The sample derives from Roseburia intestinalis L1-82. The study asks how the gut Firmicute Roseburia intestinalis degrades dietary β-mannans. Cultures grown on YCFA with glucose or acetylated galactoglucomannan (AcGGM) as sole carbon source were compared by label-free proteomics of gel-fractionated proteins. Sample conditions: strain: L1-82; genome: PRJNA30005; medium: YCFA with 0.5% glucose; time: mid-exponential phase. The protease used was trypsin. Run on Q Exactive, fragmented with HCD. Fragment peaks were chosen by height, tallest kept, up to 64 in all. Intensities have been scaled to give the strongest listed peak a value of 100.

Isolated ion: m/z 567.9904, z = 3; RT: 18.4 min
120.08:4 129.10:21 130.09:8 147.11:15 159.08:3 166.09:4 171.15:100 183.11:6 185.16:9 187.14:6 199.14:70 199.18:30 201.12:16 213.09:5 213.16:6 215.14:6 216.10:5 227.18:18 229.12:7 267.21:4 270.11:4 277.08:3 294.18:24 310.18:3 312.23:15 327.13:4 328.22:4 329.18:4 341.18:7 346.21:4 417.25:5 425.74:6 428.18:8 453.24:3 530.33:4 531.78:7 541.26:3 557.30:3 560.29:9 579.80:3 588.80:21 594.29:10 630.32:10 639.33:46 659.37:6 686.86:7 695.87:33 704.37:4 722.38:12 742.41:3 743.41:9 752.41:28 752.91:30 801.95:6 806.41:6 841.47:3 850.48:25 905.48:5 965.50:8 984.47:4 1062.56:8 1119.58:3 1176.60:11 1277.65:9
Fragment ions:
147.11 → y1
294.18 → y2
594.29 → y5
722.38 → y6
850.48 → y7
425.74 → y7(2+)
965.50 → y8
1062.56 → y9
531.78 → y9(2+)
1119.58 → y10
560.29 → y10(2+)
1176.60 → y11
588.80 → y11(2+)
1277.65 → y12
639.33 → y12(2+)
695.87 → y13(2+)
752.41 → y14(2+)
801.95 → y15(2+)
199.14 → b2
312.23 → b3
129.10 → y1-18
130.09 → y1-17
704.37 → y6-18
579.80 → y11-18(2+)
630.32 → y12-18(2+)
686.86 → y13-18(2+)
743.41 → y14-18(2+)
171.15 → a2
159.08 → int(TG)
185.16 → int(VI-28)
187.14 → int(LT-28)
199.18 → int(IL-28)
213.09 → int(PD)
213.16 → int(VI)
215.14 → int(LT)
216.10 → int(TGG)
227.18 → int(IL)
270.11 → int(GPD)
327.13 → int(GGPD)
328.22 → int(ILT)
329.18 → int(LTGG)
341.18 → int(PDK)
120.08 → F immonium
752.91 → y14(2+) 13C
Peptide candidates:
#1 VVILTGGPDKKGNEFK, high
PTMs: none; Chemical formula: C77H128N20O23; Backbone bonds with an ion: 13 of 15; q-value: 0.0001; Protein: short-chain-enoyl-CoA hydratase (crt, C7G753); Position in protein: 52-67; Measured neutral mass: 1700.949 Da; Order taken from the database: G12-E14